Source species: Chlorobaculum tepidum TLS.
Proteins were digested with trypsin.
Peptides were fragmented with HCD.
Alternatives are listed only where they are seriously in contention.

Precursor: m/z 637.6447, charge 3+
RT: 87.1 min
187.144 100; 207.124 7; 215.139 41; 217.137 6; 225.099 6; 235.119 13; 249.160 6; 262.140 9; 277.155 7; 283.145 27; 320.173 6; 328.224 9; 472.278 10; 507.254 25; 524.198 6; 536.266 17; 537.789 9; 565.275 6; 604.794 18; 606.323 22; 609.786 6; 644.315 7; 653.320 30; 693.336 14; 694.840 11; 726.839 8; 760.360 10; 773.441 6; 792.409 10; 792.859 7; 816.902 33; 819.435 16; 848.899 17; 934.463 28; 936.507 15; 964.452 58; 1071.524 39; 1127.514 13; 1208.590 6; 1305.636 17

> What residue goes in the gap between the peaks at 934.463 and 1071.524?
Spacing 137.061 -> histidine (H), residue mass 137.059.

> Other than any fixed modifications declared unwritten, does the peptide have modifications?
Yes, the following: oxidation on M5.

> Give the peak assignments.
* 507.254 = y5
* 606.323 = y6
* 819.435 = y8
* 934.463 = y9
* 1071.524 = y10
* 536.266 = y10(2+)
* 1208.590 = y11
* 604.794 = y11(2+)
* 1305.636 = y12
* 726.839 = y13(2+)
* 848.899 = y15(2+)
* 215.139 = b2
* 328.224 = b3
* 644.315 = y12-H2O(2+)
* 694.840 = y13-CH4SO(2+)
* 816.902 = y15-CH4SO(2+)
* 187.144 = a2
* 207.124 = int(PH-CO)
* 235.119 = int(PH)

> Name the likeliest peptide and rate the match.
1. TLLMM[Oxidation]PHHDNVVSTSGR [0.95]

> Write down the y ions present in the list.
y5, y6, y8, y9, y10, y11, y12, y13 and y15.

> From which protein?
Large ribosomal subunit protein uL4 (rplD, Q8KAH3), residues 153 to 169.

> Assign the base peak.
m/z 187.144 is labelled a2, which refers to the first 2 residues (TL), charge 1+, minus CO.

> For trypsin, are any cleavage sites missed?
Missed cleavages: none.